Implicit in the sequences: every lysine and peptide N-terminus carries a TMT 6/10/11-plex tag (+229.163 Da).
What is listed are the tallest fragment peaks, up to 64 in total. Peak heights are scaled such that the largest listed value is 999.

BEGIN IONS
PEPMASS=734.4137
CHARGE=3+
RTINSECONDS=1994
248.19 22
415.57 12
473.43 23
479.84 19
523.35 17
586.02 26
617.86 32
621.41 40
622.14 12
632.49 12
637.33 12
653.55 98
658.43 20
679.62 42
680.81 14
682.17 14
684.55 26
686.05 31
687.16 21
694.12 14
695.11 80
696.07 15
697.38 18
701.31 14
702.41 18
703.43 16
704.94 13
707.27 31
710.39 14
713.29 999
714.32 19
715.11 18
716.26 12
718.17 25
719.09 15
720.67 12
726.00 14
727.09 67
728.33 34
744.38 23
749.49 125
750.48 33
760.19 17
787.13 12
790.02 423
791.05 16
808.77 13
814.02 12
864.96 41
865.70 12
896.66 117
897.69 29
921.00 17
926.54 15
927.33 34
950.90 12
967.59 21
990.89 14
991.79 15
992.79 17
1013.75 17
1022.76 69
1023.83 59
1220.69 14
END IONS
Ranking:
- IKEEM[Oxidation]EAFPEKF	95%
Modified residues: oxidation on M5; Monoisotopic mass: 2200.2058 Da; Mass error: +6.1 ppm; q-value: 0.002; Source protein: Proteasome assembly chaperone 4 (PSMG4, Q5JS54); Residues: 112-123; Protein's organism: Homo sapiens; Order not shown by the fragments: I1-E6, P9-F12
Peak assignments: y(4) 749.49; y(5) 896.66; b(7)(2+) 653.55; b(8)(2+) 727.09; y(4) 13C 750.48; b(6)(2+) 617.86; y(5) 13C 897.69; y(6) 967.59

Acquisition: Organism: Homo sapiens. The study examines which biological processes MYDGF regulates in lung cells, following its identification as a candidate regulator in EGFR wild-type lung adenocarcinoma. Cells from a normal lung fibroblast line, an EGFR wild-type and an EGFR-mutant adenocarcinoma line were treated with control or MYDGF siRNA and compared by TMT 6-plex proteomics. All six runs are strong cation exchange fractions of one pooled TMT mix. For digestion, trypsin was used. The peptide ions were fragmented by CID; the mass spectrometer was Orbitrap Fusion Lumos. Fragment m/z values are accurate only to about 0.5.